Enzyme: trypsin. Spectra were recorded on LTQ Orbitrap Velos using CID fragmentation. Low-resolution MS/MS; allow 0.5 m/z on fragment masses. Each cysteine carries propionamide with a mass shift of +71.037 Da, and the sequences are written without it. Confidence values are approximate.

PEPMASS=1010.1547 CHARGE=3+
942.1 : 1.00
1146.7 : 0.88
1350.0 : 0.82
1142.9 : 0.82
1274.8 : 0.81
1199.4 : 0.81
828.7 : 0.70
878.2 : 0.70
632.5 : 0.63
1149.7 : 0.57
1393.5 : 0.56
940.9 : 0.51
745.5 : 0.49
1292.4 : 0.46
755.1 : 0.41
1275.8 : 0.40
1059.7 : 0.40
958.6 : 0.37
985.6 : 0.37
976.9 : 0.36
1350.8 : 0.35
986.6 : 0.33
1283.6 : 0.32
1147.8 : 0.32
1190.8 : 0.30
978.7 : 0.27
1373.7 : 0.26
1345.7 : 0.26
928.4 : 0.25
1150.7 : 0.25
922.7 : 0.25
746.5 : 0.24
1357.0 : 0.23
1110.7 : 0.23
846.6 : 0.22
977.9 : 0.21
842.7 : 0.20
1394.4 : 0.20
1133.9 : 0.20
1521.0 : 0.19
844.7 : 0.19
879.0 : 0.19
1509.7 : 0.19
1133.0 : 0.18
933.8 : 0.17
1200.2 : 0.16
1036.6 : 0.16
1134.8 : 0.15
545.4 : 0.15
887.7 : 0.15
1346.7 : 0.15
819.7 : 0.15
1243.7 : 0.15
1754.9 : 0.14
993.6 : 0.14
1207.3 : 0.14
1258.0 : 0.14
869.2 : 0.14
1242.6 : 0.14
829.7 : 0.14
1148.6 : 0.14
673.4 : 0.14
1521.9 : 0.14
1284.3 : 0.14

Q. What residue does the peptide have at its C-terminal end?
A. It is lysine (K).

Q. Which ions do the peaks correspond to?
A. y5 (545.4), y6 (632.5), b12++ (673.4), y7 (745.5), y7 iso1 (746.5), b13++ (755.1), b14++ (828.7), y15++ (842.7), y8 (844.7), b15-H2O++ (869.2), b15++ (878.2), y17++ (940.9), b16++ (942.1), y9 (958.6), b17++ (985.6), y10 (1059.7), b20++ (1142.9), y11 (1146.7), y11 iso1 (1147.8), b10 (1149.7), b10 iso1 (1150.7), b21++ (1199.4), b22++ (1242.6), y12 (1274.8), y12 iso1 (1275.8), b23++ (1292.4), b12 (1345.7), b12 iso1 (1346.7), b24++ (1350.0), y13 (1373.7), b25++ (1393.5), y14 (1521.0), y14 iso1 (1521.9), b15 (1754.9)

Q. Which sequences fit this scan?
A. IDDRYDAEGNPVYFVQSTNVLSVDSPK (confidence 99%)

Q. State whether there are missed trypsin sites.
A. 1, namely after R4.

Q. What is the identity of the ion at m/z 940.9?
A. m/z 940.9 represents y17++, namely the last 17 residues (PVYFVQSTNVLSVDSPK), charge 2+.